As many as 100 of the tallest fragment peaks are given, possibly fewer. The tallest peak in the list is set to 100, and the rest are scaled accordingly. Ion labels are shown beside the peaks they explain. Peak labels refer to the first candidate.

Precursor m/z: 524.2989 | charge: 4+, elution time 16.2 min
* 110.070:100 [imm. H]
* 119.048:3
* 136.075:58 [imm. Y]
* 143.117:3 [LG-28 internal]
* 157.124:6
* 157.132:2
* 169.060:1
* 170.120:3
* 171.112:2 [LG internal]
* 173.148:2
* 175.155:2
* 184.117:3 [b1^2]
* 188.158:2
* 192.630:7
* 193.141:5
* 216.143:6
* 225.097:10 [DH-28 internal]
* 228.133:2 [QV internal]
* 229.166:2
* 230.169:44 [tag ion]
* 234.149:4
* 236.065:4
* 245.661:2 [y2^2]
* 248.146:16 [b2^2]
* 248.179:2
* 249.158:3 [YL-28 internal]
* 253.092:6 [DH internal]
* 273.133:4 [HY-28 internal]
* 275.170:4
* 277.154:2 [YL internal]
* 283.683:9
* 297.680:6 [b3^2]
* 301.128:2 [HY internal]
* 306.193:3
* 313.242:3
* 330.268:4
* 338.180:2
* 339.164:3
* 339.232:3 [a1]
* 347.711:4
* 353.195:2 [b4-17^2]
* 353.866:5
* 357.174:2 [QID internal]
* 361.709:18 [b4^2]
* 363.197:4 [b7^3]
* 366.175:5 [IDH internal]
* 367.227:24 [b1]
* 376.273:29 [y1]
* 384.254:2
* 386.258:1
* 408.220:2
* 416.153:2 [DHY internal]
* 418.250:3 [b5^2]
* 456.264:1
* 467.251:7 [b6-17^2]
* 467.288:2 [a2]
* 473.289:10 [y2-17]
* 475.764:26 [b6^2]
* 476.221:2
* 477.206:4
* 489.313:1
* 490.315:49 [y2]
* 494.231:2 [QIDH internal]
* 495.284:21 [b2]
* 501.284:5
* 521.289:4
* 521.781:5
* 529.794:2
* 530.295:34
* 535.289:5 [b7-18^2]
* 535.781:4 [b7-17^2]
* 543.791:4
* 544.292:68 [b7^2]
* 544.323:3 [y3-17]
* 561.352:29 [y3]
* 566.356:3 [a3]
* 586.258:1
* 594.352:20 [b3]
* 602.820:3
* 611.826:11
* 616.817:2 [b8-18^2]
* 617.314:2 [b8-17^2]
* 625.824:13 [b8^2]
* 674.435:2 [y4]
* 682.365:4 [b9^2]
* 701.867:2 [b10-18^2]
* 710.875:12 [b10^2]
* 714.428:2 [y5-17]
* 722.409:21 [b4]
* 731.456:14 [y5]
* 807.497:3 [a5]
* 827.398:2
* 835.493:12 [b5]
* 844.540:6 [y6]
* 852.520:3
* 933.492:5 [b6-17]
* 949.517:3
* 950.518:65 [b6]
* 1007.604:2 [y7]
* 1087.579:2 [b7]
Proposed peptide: (tmt)-HQVQIDHYLGLANK(tmt)
ID confidence: 0.99
Calculated monoisotopic mass: 2093.1788 Da
Error: -5.8 ppm
Intensity explained: 81%
Backbone bonds with an ion: 13 of 13
Measured neutral mass: 2093.166 Da
Order not shown by the fragments: none

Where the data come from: For digestion, trypsin was used. Peptides were fragmented with HCD.